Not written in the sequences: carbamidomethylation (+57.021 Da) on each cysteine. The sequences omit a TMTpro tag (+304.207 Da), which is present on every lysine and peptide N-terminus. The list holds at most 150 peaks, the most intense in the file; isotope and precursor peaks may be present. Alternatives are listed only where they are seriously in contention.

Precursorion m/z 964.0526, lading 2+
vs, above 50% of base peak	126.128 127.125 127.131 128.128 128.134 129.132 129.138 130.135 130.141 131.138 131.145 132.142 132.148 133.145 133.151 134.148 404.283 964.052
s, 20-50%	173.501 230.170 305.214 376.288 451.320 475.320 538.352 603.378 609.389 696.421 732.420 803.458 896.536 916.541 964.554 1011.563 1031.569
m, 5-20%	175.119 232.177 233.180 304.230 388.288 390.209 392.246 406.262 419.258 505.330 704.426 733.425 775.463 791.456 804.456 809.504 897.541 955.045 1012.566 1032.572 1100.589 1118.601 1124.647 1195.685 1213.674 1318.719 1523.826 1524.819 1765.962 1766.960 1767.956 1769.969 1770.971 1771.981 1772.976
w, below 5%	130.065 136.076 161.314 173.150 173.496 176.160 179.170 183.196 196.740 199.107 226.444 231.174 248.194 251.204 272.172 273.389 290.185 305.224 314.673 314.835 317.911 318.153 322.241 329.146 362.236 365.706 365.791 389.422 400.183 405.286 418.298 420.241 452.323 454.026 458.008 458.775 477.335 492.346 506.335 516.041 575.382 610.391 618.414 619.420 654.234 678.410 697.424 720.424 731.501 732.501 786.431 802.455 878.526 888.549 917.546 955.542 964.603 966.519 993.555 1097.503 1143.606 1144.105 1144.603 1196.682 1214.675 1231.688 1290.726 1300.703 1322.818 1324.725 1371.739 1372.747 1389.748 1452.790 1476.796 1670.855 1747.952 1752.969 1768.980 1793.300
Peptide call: VAQEAIDSLSASK
Match probability: 99%
Modifications: only the fixed ones | Elemental formula: C71[13C]14H145N17[15N]4O28 | Calculated monoisotopic mass: 1926.0919 Da | Matched intensity: 85% | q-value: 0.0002 | Species: Rattus norvegicus | Residues the ladder does not order: none
What each peak is: 451.320: y1+; 538.352: y2+; 609.389: y3+; 696.421: y4+; 809.504: y5+; 896.536: y6+; 1011.563: y7+; 1124.647: y8+; 1195.685: y9+; 1324.725: y10+; 1452.790: y11+; 1523.826: y12+; 404.283: b1+; 475.320: b2+; 603.378: b3+; 732.420: b4+; 803.458: b5+; 916.541: b6+; 1031.569: b7+; 1118.601: b8+; 1231.688: b9+; 1318.719: b10+; 1389.748: b11+; 1476.796: b12+; 678.410: y4-H2O+; 878.526: y6-H2O+; 993.555: y7-H2O+; 786.431: b5-NH3+; 1100.589: b8-H2O+; 1213.674: b9-H2O+; 1300.703: b10-H2O+; 1371.739: b11-H2O+; 376.288: a1+; 575.382: a3+; 704.426: a4+; 775.463: a5+; 888.549: a6+; 1290.726: a10+; 955.045: p-H2O++; 964.052: p++; 329.146: internal AQE; 400.183: internal AQEA; 305.214: cleaved tag; 126.128: reporter; 127.125: reporter; 127.131: reporter; 128.128: reporter; 128.134: reporter; 129.132: reporter; 129.138: reporter; 130.135: reporter; 130.141: reporter; 131.138: reporter; 131.145: reporter; 132.142: reporter; 132.148: reporter; 133.145: reporter; 133.151: reporter; 134.148: reporter; 405.286: b1+ isotope; 452.323: y1+ isotope; 610.391: y3+ isotope; 697.424: y4+ isotope; 733.425: b4+ isotope; 804.456: b5+ isotope; 897.541: y6+ isotope; 917.546: b6+ isotope; 955.542: p-H2O++ isotope; 964.554: p++ isotope; 1012.566: y7+ isotope; 1032.572: b7+ isotope; 1196.682: y9+ isotope; 1214.675: b9-H2O+ isotope; 1372.747: b11-H2O+ isotope; 1524.819: y12+ isotope

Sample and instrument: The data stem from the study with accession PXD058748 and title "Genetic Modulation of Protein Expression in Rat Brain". Material from Rattus norvegicus was analysed. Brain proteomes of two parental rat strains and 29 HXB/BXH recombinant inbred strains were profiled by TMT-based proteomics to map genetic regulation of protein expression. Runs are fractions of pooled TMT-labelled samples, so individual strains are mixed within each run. Experimental condition: material: whole brain. The digest was prepared with trypsin. Precursors were fragmented using HCD; instrument: Orbitrap Fusion.